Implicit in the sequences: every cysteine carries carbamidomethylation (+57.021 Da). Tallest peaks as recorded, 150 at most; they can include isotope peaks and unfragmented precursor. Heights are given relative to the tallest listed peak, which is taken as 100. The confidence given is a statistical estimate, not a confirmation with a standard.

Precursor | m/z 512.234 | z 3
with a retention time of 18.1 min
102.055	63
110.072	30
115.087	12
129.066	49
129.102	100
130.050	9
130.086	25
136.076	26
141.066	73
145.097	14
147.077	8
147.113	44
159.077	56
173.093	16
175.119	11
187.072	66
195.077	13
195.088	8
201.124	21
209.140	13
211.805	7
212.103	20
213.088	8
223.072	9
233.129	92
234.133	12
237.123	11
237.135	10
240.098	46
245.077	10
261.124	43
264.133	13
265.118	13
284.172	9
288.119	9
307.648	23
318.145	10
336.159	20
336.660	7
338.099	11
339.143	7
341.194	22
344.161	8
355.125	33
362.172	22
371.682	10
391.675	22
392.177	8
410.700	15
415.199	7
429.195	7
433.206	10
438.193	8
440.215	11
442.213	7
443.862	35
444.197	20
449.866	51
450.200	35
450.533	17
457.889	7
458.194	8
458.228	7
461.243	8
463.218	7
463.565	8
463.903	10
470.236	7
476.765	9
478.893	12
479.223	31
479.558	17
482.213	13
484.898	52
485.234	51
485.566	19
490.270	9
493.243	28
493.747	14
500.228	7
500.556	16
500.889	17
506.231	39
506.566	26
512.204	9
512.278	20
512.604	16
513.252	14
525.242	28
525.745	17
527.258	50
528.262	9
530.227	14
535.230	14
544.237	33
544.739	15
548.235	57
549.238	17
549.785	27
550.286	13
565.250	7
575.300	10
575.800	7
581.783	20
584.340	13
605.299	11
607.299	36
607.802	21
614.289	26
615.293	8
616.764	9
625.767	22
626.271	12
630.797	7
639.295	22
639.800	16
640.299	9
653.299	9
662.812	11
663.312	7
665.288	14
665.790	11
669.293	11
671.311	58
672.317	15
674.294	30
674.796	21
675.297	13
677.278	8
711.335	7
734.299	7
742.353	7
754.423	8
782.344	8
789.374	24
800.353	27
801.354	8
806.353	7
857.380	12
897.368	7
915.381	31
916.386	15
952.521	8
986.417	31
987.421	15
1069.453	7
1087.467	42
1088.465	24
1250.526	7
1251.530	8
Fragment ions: 147.113 [y1 +K], 669.293 [y5], 806.353 [y6 +H], 525.242 [y8++ +KD], 581.783 [y9++ +I], 639.295 [y10++ +D], 129.102 [y1-H2O], 130.086 [y1-NH3], 490.270 [y4-CH4SO], 605.299 [y5-CH4SO], 742.353 [y6-CH4SO], 857.380 [y7-CH4SO], 493.243 [y8-CH4SO++], 549.785 [y9-CH4SO++], 607.299 [y10-CH4SO++], 240.098 [b2-H2O], 355.125 [b3-H2O], 711.335 [b6-H2O], 482.213 [b8-H2O++], 102.055 [a1], 506.231 [parent-H2O+++], 110.072 [imm(H)], 493.747 [y8-CH4SO++ M+1], 506.566 [parent-H2O+++ M+1], 525.745 [y8++ M+1], 550.286 [y9-CH4SO++ M+1], 607.802 [y10-CH4SO++ M+1], 639.800 [y10++ M+1], 640.299 [y10++ M+2]
Assignment: EQDIKDHDM(+15.99)M(+15.99)LK
Est. probability: 90%
Next best: none found
Mods: oxidation on M9 and oxidation on M10; Elemental formula: C62H103N17O24S2; Calculated mass: 1533.6803 Da; Backbone bonds with an ion: 6 of 11; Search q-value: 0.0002; Measured neutral mass: 1533.680 Da; Order not fixed by the main ion series: E1-Q2, K5-D6, D8-L11
Apparently also in the isolation window: ADPYTADEGSGEGHK, charge 3, m/z 511.89; its peaks: 187.072 [b2], 284.172 [y2], 341.194 [y3], 470.236 [y4], 527.258 [y5], 548.235 [b5], 614.289 [y6], 671.311 [y7], 734.299 [b7], 800.353 [y8], 915.381 [y9], 986.417 [y10], 1087.467 [y11], 1250.526 [y12]

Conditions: The sample was prepared from Mus musculus. Sample details: strain: T. gondii ME49 expressing GFP and luciferase; material: bone marrow-derived dendritic cells; treatment: Toxoplasma gondii infection; time: 2 h post-infection. Protease: trypsin. For these measurements the instrument was Q Exactive HF and fragmentation was done by HCD.